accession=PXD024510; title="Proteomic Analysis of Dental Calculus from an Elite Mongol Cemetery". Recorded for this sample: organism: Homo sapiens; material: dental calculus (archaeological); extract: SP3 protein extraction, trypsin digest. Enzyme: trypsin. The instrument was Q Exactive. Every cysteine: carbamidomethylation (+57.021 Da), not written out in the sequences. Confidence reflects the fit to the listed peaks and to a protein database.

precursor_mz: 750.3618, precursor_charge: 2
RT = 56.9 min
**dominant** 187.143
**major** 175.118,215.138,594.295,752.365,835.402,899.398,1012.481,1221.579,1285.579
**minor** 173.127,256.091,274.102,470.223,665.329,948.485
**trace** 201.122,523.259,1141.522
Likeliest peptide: TIGSEIM[Oxidation]ASANSFR
How sure: high, 98%
Other candidates: none
Modified residues: oxidation on M7; Calculated monoisotopic mass: 1498.7086 Da; Mass error: +0.3 ppm; Explained intensity: 96%; Bonds covered: 8 of 13
Identified fragments: [(175.118, "y1"), (523.259, "y4"), (594.295, "y5"), (752.365, "y7"), (899.398, "y8"), (1012.481, "y9"), (1141.522, "y10"), (1285.579, "y12"), (215.138, "b2"), (835.402, "y8-CH4SO"), (948.485, "y9-CH4SO"), (1221.579, "y12-CH4SO"), (470.223, "b5-H2O"), (187.143, "a2"), (256.091, "internal GSE-H2O"), (274.102, "internal GSE")]